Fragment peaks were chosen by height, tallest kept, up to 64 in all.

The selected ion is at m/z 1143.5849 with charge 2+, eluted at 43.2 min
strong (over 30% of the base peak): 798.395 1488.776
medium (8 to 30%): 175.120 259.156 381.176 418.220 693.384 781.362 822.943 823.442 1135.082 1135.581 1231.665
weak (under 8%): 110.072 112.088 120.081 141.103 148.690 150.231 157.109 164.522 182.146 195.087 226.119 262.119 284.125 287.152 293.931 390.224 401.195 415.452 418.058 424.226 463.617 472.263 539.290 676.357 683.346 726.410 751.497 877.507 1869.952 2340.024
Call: RFNPPADAWPQELAPIGHNR
Probability: 0.90
Mods: none
Elemental formula: C103H152N32O28
Calculated mass: 2285.1454 Da
Precursor error: +4.3 ppm
Matched intensity: 73%
Backbone bonds with an ion: 6 of 19
Protein: L-dopachrome tautomerase (DCT, P40126)
Protein positions: 409-428
Taxon: Homo sapiens
Precursor neutral mass: 2285.155 Da
Peak annotations:
mz,ion
110.072,immonium H
112.088,immonium R-NH3
120.081,immonium F
157.109,y1-H2O
175.120,y1
195.087,internal GH
226.119,internal PQ
262.119,internal FN
284.125,internal PAD
287.152,b2-NH3
381.176,internal PPAD
390.224,a3
401.195,b3-NH3
418.220,b3
676.357,y6-NH3
693.384,y6
781.362,b7-NH3
798.395,b7
877.507,y8
1135.082,precursor-NH3++
1135.581,precursor-NH3++ M+1
1231.665,y11
1488.776,y13

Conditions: Sample: Homo sapiens. Proteolytic enzyme: trypsin. These are HCD spectra.